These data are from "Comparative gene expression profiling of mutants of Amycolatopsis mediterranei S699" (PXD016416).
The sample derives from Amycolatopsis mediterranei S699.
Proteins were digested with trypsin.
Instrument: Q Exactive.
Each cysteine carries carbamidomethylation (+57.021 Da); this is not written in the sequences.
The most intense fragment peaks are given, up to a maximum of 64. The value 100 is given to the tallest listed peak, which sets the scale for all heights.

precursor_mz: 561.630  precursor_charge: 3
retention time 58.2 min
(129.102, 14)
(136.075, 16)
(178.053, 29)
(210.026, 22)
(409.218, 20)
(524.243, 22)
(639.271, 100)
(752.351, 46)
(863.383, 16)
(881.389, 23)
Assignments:
m/z 409.22: y3
m/z 524.24: y4
m/z 639.27: y5
m/z 752.35: y6
m/z 881.39: y7
m/z 863.38: y7-H2O
m/z 136.08: imm Y
First choice: YKIVQGLEIDDFSR
Estimated confidence: 90%
Modified residues: none
Elemental formula: C76H119N19O24
Intensity explained: 79%
Bond coverage: 5 of 13
Taxon: Amycolatopsis mediterranei
Neutral mass: 1681.868 Da
Stretches of unproven order: Y1-L7, F12-R14